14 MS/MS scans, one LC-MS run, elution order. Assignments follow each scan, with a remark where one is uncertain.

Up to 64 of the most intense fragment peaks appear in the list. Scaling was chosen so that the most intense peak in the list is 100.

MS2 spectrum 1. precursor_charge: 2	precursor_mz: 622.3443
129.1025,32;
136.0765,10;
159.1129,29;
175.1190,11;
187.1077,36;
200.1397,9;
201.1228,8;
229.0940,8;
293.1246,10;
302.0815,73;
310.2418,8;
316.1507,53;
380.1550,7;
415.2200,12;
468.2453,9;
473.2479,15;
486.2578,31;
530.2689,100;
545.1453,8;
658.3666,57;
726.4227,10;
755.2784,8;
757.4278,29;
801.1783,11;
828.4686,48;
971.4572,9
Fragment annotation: y1 +R at 175.1190; y5 at 473.2479; y6 +G at 530.2689; y7 +K at 658.3666; y8 +V at 757.4278; y9 +A at 828.4686; b2 +SV at 187.1077; b3 +E at 316.1507; b4 +V at 415.2200; b5 +A at 486.2578; b5-H2O at 468.2453; a2 at 159.1129
Likeliest peptide: SVEVAVKGPGSGR as its M+1 isotope
Reliability: confident, 99%
Cleavages seen: 8 of 12 | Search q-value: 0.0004

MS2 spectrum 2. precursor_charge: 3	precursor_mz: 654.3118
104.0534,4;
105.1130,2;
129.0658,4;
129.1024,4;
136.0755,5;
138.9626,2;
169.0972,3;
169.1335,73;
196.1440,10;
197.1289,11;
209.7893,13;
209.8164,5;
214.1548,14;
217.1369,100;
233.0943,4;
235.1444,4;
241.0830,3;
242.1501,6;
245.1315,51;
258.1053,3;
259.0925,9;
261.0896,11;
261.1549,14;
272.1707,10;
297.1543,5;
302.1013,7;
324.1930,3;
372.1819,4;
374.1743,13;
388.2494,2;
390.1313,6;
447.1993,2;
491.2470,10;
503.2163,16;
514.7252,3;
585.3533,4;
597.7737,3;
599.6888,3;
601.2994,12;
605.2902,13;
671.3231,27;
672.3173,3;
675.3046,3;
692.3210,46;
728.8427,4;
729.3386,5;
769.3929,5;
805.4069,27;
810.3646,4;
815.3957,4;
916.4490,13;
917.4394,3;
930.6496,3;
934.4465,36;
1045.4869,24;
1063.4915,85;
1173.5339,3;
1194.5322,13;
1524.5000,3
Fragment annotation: y2 +PR at 272.1707; y5 +ANK at 585.3533; y7 +DD at 815.3957; y8 +T at 916.4490; y9 +E at 1045.4869; y10 +Q at 1173.5339; y12++ +PA at 671.3231; y13++ +D at 728.8427; y14++ +Y at 810.3646; b2 +QI at 242.1501; b3-NH3 at 324.1930; b5-H2O at 601.2994; b7-H2O at 769.3929; a2 at 214.1548; Y immonium at 136.0755; y13++ M+1 at 729.3386
Likeliest peptide: QIVYDPAQETDDANKPR as its M+1 isotope
Reliability: probable, 90%
Cleavages seen: 10 of 16 | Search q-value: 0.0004

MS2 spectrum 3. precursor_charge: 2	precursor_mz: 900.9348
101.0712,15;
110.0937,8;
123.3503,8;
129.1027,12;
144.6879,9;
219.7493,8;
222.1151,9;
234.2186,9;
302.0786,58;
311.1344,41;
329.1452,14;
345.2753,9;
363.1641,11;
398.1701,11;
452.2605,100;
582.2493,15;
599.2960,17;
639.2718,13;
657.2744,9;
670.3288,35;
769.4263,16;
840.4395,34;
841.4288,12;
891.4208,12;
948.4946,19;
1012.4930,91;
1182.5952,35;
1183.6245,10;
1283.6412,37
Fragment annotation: y4 at 452.2605; y5 +M[+15.9949] at 599.2960; y6 +A at 670.3288; y8 +GI at 840.4395; y10 +GD at 1012.4930; y12 +GI at 1182.5952; y13 +T at 1283.6412; b3 +EAQ at 329.1452; y1-H2O at 129.1027; y10-CH4SO at 948.4946; b3-H2O at 311.1344; b4-H2O at 398.1701; parent-H2O++ at 891.4208; Q immonium at 101.0712
Likeliest peptide: EAQSTTGIGDGIAM[+15.9949]PHAK as its M+1 isotope
Reliability: probable, 90%
Cleavages seen: 8 of 17 | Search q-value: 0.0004

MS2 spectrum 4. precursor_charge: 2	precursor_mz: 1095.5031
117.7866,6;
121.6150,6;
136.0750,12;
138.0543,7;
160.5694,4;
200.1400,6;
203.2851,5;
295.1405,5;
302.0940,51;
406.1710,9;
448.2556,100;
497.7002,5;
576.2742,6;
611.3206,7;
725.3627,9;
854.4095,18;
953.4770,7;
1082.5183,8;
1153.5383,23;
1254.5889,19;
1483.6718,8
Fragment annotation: y4 at 448.2556; y5 +Y at 611.3206; y6 +N at 725.3627; y7 +E at 854.4095; y8 +V at 953.4770; y9 +E at 1082.5183; y10 +A at 1153.5383; y11 +T at 1254.5889; b6 at 576.2742; int YGGQ at 406.1710; Y immonium at 136.0750
Likeliest peptide: GIYGGQMNNTAEVENYPGFK as its M+1 isotope
Reliability: likely, 75%
Other possibilities: GIYGGQMNN[+0.9840]TAEVENYPGFK, unlikely, 10%

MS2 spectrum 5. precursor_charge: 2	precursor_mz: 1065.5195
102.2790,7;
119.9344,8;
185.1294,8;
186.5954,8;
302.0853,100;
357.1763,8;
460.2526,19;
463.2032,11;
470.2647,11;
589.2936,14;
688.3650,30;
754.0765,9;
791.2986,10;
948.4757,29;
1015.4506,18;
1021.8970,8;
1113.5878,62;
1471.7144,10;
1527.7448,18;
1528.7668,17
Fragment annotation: y4 at 460.2526; y5 +E at 589.2936; y6 +V at 688.3650; y10 at 1113.5878; y15 at 1527.7448; b2 +IA at 185.1294; b5 +VDA at 470.2647; b11 at 1015.4506; int AVDA at 357.1763
Likeliest peptide: IAVDAMGGDNAPQTVVEGVER as its M+2 isotope
Reliability: probable, 90%
Cleavages seen: 7 of 20 | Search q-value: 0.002

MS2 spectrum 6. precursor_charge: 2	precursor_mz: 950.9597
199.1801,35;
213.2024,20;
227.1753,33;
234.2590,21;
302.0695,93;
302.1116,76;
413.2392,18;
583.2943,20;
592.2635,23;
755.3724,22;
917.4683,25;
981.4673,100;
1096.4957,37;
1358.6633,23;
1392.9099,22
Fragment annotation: y7 at 755.3724; y9 +PE at 981.4673; y10 +D at 1096.4957; b2 +II at 227.1753; b4 +AD at 413.2392; y9-CH4SO at 917.4683; a2 at 199.1801
Likeliest peptide: IIADEYVDPEFGTGM[+15.9949]VK as its M+1 isotope
Reliability: probable, 90%
Cleavages seen: 5 of 16 | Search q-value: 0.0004

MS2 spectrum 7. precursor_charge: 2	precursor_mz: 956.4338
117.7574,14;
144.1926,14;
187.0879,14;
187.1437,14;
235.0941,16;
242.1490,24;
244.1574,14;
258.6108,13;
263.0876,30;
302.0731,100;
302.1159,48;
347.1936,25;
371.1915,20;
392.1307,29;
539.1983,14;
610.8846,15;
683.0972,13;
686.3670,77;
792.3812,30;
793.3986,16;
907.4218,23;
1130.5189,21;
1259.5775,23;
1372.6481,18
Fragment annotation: y3 +AEK at 347.1936; y6 +PEI at 686.3670; y10 at 1130.5189; y11 +E at 1259.5775; y12 +L at 1372.6481; b2 +MM at 263.0876; b3 +E at 392.1307; b4 +F at 539.1983; a2 at 235.0941
Likeliest peptide: MMEFLENSQDPEIAEK as its M+1 isotope
Reliability: probable, 90%
Cleavages seen: 7 of 15 | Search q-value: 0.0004

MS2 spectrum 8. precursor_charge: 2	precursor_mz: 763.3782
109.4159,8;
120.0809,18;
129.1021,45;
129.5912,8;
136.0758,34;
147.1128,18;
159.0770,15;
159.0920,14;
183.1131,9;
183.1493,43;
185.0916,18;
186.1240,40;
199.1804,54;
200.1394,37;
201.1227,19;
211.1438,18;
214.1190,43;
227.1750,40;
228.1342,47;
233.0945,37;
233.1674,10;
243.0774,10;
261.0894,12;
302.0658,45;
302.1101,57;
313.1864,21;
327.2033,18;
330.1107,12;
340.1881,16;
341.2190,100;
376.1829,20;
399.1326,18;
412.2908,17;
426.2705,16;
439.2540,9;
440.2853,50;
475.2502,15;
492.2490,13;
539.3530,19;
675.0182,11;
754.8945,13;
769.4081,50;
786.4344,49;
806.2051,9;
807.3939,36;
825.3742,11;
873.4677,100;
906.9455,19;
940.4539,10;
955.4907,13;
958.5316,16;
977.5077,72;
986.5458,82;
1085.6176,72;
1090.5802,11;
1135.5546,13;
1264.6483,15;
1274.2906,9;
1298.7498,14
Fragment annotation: y1 +K at 147.1128; y3 +ND at 376.1829; y4 +V at 475.2502; y7 +NAF at 807.3939; y9 +GL at 977.5077; y10 +L at 1090.5802; y12 +SS at 1264.6483; b2 +EM at 261.0894; y1-H2O at 129.1021; b2-H2O at 243.0774; b3-H2O at 330.1107; a2 at 233.0945; F immonium at 120.0809
Likeliest peptide: EMSSLGLNAFVNDK as its M+1 isotope
Reliability: probable, 90%
Cleavages seen: 7 of 13 | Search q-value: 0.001

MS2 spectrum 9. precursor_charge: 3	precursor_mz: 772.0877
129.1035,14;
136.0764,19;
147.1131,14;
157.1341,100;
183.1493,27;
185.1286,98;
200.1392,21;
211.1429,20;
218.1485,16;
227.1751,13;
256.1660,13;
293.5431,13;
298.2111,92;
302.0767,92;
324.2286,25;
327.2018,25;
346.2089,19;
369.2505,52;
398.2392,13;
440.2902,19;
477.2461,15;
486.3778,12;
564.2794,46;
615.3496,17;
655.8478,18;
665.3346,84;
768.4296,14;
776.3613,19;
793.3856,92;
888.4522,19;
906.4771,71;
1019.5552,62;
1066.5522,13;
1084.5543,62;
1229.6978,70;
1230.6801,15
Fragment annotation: y1 +K at 147.1131; y2 +A at 218.1485; y4 +GA at 346.2089; y5 +M at 477.2461; y6 +S at 564.2794; y7 +T at 665.3346; y8 +Q at 793.3856; y9 +I at 906.4771; y10 +L at 1019.5552; y12 +PI at 1229.6978; y12++ at 615.3496; b2 +AI at 185.1286; b3 +L at 298.2111; b4 +A at 369.2505; b5 +A at 440.2902; b8 +AQE at 768.4296; b11 +TNT at 1084.5543; y1-H2O at 129.1035; y2-H2O at 200.1392; y8-NH3 at 776.3613; y9-H2O at 888.4522; b11-H2O at 1066.5522; a2 at 157.1341; int PI-CO at 183.1493; int PI at 211.1429; int IL at 227.1751; int LAA at 256.1660; int PIL at 324.2286; int LAAA at 327.2018
Likeliest peptide: AILAAAQETNTPILIQTSMGAAK as its M+1 isotope
Reliability: confident, 99%
Cleavages seen: 15 of 22 | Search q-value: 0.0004

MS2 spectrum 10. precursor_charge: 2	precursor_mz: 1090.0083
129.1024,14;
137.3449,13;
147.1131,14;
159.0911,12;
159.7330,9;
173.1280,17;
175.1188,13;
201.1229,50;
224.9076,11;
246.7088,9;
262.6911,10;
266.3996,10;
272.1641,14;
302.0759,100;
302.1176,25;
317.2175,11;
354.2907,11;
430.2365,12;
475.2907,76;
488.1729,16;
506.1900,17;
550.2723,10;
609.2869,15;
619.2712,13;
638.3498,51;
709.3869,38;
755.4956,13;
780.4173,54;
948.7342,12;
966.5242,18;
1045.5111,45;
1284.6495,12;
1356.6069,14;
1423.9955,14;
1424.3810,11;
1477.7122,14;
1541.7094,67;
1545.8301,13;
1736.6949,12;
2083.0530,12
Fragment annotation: y1 +K at 147.1131; y3 +AV at 317.2175; y5 +GT at 475.2907; y6 +Y at 638.3498; y7 +A at 709.3869; y8 +A at 780.4173; y10 +SV at 966.5242; y15 at 1541.7094; y1-H2O at 129.1024; b5-H2O at 506.1900; b6-H2O at 619.2712
Likeliest peptide: FDSSSIGQDM[+15.9949]QSVAAYGTAVK as its M+1 isotope
Reliability: probable, 90%
Cleavages seen: 8 of 20 | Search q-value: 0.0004

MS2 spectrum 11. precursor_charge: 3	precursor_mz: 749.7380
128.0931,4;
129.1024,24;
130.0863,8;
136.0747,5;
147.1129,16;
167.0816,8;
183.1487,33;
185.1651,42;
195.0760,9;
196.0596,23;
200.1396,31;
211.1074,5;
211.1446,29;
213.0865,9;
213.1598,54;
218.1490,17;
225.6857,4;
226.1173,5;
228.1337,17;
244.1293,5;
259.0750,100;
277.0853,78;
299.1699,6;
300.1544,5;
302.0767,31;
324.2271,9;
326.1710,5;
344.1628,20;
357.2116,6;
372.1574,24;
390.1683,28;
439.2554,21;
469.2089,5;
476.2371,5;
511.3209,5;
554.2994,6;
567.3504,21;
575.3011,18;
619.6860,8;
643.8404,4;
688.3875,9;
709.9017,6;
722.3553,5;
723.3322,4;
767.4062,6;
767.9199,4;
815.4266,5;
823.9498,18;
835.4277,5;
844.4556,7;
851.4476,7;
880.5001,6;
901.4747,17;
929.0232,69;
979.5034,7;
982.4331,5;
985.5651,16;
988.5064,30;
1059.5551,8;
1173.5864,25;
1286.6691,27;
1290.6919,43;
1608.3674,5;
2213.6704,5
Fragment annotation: y1 +K at 147.1129; y2 +A at 218.1490; y4 +EE at 476.2371; y5 +V at 575.3011; y6 +I at 688.3875; y7 +Y at 851.4476; y8 +Q at 979.5034; y11 +PTI at 1290.6919; y12++ +K at 709.9017; y13++ +D at 767.4062; y14++ +I at 823.9498; y15++ +I at 880.5001; y16++ +P at 929.0232; y16+++ at 619.6860; y17++ +L at 985.5651; b2 +EM[+15.9949] at 277.0853; b3 +L at 390.1683; y1-H2O at 129.1024; y1-NH3 at 130.0863; y2-H2O at 200.1396; y14-NH3++ at 815.4266; b2-CH4SO at 213.0865; b2-H2O at 259.0750; b3-CH4SO at 326.1710; b3-H2O at 372.1574; b4-H2O at 469.2089; int LP-CO at 183.1487; int IV-CO at 185.1651; int LP at 211.1446; int IV at 213.1598; int DK at 244.1293; int LPI at 324.2271; int IDK at 357.2116; int PIID at 439.2554; int PIIDK at 567.3504; Y immonium at 136.0747
Likeliest peptide: EM[+15.9949]LPIIDKPTIQYIVEEAK as its M+1 isotope
Reliability: confident, 99%
Cleavages seen: 14 of 18 | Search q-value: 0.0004

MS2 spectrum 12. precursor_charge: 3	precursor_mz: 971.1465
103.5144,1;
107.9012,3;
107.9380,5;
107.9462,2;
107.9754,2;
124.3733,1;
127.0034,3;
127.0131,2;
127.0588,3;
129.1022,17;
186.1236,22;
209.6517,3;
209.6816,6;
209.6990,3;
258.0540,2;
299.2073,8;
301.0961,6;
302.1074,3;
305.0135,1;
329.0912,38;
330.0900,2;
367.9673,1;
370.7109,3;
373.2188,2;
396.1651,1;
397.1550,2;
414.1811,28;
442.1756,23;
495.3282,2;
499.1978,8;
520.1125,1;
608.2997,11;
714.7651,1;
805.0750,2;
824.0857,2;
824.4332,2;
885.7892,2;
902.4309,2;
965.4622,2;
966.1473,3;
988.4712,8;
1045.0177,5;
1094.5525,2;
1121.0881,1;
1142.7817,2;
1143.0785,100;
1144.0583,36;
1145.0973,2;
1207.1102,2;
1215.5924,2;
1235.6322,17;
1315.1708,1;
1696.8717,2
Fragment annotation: y3 +PTR at 373.2188; y6++ +NPR at 370.7109; y10 at 1215.5924; y10++ at 608.2997; y15++ at 902.4309; y17++ +TA at 988.4712; y18++ +I at 1045.0177; y19++ +V at 1094.5525; y20++ +P at 1143.0785; y21++ +K at 1207.1102; y22++ +G at 1235.6322; b2 +C[+57.0215]N[-17.0265] at 258.0540; b3 +A at 329.0912; b4 +I at 442.1756; b5 +G at 499.1978; a3 at 301.0961; a4 at 414.1811; parent-NH3+++ at 965.4622; int GK at 186.1236; int IGK at 299.2073
Likeliest peptide: C[+57.0215]N[-17.0265]AIGKPVITATQMLDSMQENPRPTR
Reliability: possible, 40%

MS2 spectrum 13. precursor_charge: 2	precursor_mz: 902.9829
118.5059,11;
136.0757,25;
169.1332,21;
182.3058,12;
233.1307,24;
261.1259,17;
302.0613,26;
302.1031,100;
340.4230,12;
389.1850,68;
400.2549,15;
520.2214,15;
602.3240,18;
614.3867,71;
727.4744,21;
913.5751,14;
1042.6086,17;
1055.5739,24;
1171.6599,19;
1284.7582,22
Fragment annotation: y6 at 614.3867; y7 +L at 727.4744; y9 +SV at 913.5751; y10 +E at 1042.6086; y11 +E at 1171.6599; y12 +L at 1284.7582; b2 +M[+15.9949]I at 261.1259; b3 +Q at 389.1850; b4 +M at 520.2214; a2 at 233.1307
Likeliest peptide: M[+15.9949]IQMLEESVLPIASVK as its M+1 isotope
Reliability: confident, 99%
Cleavages seen: 8 of 15 | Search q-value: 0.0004

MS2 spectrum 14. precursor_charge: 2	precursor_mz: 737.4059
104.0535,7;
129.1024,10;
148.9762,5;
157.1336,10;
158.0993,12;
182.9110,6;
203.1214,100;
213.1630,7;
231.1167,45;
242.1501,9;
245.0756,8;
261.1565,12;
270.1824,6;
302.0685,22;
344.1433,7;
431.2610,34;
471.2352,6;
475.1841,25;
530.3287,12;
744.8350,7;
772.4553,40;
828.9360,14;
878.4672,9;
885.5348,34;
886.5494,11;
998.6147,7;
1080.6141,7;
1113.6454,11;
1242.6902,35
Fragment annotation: y2 +NK at 261.1565; y4 +GL at 431.2610; y5 +V at 530.3287; y7 +EI at 772.4553; y8 +L at 885.5348; y9 +L at 998.6147; y10 +D at 1113.6454; y11 +E at 1242.6902; b2 +MV at 231.1167; b4 +ED at 475.1841; y1-H2O at 129.1024; a2 at 203.1214; int ED at 245.0756; int IVG at 270.1824; int VED at 344.1433; M immonium at 104.0535
Likeliest peptide: MVEDLLEIVGLNK as its M+1 isotope
Reliability: confident, 99%
Cleavages seen: 8 of 12 | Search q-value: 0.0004

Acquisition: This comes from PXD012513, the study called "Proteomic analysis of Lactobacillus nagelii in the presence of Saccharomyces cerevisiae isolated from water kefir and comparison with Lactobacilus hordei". Conditions of this sample: organism: Liquorilactobacillus hordei; strain: TMW 1.1822; material: whole culture cells; treatment: none (single culture); time: 10 hour; medium: water kefir medium. Proteins were proteolysed with trypsin. The peptide ions were fragmented by HCD; the mass spectrometer was Q Exactive HF.